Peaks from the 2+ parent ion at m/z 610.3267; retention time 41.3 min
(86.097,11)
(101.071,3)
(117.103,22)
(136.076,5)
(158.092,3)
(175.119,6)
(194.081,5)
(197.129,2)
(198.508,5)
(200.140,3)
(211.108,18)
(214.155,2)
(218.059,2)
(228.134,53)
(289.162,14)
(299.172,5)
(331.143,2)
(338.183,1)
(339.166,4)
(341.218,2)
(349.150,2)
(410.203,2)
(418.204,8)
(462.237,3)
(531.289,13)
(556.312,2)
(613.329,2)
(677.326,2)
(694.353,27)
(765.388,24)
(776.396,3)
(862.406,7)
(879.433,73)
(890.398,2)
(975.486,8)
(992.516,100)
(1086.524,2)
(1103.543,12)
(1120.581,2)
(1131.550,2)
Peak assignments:
y1 +R	175.119
y2 +N	289.162
y3 +E	418.204
y4 +I	531.289
y5 +Y	694.353
y6 +A	765.388
y7 +N	879.433
y8 +I	992.516
y9 +Q	1120.581
b2 +VQ	228.134
b3 +I	341.218
y1-NH3	158.092
y5-NH3	677.326
y5-NH3²⁺	339.166
y7-NH3	862.406
y8-NH3	975.486
y9-NH3	1103.543
b2-NH3	211.108
a2	200.140
int INA	299.172
int NAY	349.150
int INAY	462.237
immonium L/I	86.097
immonium Q	101.071
immonium Y	136.076
Leading candidate: VQINAYIENR (prob. 99%)
PTMs: none; Formula: C53H86N16O17; Monoisotopic mass: 1218.6357 Da; Mass error: +2.6 ppm; Share of listed intensity explained: 88%; Bonds covered: 9 of 9; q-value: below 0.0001; Residues the ladder does not order: none
Probably co-isolated: GC[Carbamidomethyl]LLYGPPGTGK, 2+, precursor 610.31. Ions: b2 218.059, b3 331.143, y6 556.312, y7 613.329, y8 776.396

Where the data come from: The sample was obtained from Schistosoma mansoni. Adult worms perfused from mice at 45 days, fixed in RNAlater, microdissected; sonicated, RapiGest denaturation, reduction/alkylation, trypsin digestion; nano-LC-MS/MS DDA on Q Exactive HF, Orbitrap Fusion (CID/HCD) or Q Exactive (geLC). Experimental condition: material: esophageal fragment; time: adult, 45 days after mouse infection. Cleaved with trypsin.